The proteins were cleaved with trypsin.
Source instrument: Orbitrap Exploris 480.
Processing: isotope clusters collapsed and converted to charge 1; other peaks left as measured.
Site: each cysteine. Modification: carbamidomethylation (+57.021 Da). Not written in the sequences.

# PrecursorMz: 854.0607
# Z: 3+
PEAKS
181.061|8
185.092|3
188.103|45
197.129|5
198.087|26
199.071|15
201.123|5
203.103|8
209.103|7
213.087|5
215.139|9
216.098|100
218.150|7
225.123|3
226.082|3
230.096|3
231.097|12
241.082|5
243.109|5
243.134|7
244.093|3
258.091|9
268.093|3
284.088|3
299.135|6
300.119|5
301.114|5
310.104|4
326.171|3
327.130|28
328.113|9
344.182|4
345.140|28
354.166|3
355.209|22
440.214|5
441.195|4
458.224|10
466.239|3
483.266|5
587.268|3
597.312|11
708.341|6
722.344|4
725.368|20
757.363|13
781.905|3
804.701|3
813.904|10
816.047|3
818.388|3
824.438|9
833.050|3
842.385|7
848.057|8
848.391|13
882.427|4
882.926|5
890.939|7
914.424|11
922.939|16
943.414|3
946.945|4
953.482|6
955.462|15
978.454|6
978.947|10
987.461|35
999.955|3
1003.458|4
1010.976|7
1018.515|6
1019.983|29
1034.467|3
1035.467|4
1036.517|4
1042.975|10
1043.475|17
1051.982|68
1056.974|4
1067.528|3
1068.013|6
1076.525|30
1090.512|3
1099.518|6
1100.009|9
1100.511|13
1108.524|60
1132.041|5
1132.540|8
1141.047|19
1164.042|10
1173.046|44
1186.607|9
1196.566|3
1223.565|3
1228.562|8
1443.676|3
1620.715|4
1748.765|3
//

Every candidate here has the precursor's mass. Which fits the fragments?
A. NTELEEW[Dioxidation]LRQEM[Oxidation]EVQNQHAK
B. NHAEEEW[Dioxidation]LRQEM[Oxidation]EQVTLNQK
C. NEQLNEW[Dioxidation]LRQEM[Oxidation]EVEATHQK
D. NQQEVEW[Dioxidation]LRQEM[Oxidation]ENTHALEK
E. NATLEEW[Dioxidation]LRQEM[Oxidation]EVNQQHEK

A, NTELEEW[Dioxidation]LRQEM[Oxidation]EVQNQHAK.

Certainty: 90%
Peak annotations: a2 at 188.103; b2-H2O at 198.087; b2-NH3 at 199.071; y2-NH3 at 201.123; internal TE-CO at 203.103; internal HA at 209.103; internal TE-H2O at 213.087; internal EL-CO at 215.139; b2 at 216.098; y2 at 218.150; internal EL-H2O at 225.123; internal TE at 231.097; internal QN at 243.109; internal EL at 243.134; internal TEL-H2O at 326.171; b3-H2O at 327.130; b3-NH3 at 328.113; internal TEL at 344.182; b3 at 345.140; y3 at 355.209; b4-H2O at 440.214; b4-NH3 at 441.195; b4 at 458.224; y4-NH3 at 466.239; y4 at 483.266; b5 at 587.268; y5 at 597.312; y6-NH3 at 708.341; y6 at 725.368; y12++ at 757.363; y13-CH4SO++ at 781.905; y13++ at 813.904; y19+++ at 816.047; y7 at 824.438; prec-H2O+++ at 848.057; prec-NH3+++ at 848.391; y14-CH4SO++ at 890.939; y14-NH3++ at 914.424; y14++ at 922.939; y8 at 953.482; y15-CH4SO++ at 955.462; y15-H2O++ at 978.454; y15-NH3++ at 978.947; y15++ at 987.461; y16-CH4SO++ at 1019.983; y9-CH4SO at 1036.517; y16-H2O++ at 1042.975; y16-NH3++ at 1043.475; y16++ at 1051.982; y17-CH4SO++ at 1076.525; y17-H2O++ at 1099.518; y17-NH3++ at 1100.009; y9 at 1100.511; y17++ at 1108.524; y18-CH4SO++ at 1141.047; y18-H2O++ at 1164.042; y18++ at 1173.046; y19++ at 1223.565